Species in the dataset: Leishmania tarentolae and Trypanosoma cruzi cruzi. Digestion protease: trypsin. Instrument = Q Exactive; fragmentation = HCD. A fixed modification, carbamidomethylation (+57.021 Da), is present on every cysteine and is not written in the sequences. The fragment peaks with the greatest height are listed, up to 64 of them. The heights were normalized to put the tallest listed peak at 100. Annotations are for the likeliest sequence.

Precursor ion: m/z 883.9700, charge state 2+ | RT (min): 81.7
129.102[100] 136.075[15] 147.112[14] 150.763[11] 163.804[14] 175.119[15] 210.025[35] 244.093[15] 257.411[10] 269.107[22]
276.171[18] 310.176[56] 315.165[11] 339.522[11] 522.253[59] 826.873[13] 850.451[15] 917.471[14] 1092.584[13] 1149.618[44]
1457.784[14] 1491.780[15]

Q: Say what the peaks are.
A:
147.112 y1
310.176 y2
522.253 y4
850.451 y7
1092.584 y9
1149.618 y10
1491.780 y13
276.171 b2
917.471 b8
1457.784 b13
129.102 y1-H2O
244.093 NE internal
136.075 imm Y

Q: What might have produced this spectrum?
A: FKNEVGEIKSLPDYK
Est. probability: 0.99